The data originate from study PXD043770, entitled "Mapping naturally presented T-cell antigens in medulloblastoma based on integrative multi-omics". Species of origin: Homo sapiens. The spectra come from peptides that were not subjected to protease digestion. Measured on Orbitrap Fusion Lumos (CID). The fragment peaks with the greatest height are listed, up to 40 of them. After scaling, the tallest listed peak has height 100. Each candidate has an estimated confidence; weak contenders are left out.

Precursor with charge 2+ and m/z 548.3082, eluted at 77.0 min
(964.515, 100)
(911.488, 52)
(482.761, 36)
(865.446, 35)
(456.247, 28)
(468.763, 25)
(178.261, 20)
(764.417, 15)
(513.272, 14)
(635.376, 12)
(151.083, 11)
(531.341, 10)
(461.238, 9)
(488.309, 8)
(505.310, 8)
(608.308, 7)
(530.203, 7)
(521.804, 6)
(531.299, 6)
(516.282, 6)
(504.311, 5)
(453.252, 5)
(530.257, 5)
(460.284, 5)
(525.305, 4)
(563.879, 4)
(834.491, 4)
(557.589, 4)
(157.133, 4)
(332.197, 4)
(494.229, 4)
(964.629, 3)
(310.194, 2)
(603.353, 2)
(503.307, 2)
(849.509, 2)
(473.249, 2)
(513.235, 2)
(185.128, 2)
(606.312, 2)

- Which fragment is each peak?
  488.309: y4, 635.376: y5, 764.417: y6, 911.488: y7, 456.247: y7^2, 185.128: b2, 332.197: b3, 461.238: b4, 608.308: b5, 865.446: b7, 964.515: b8, 482.761: b8^2, 157.133: a2

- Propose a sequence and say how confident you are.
  AIFEFKEVL
Probability correct: 99%
Lower-ranked matches: -

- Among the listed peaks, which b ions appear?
  b2, b3, b4, b5, b7 and b8.

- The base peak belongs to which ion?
  You are looking at b8 at m/z 964.515, which corresponds to the first 8 residues (AIFEFKEV), charge 1+.

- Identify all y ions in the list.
  y4, y5, y6 and y7.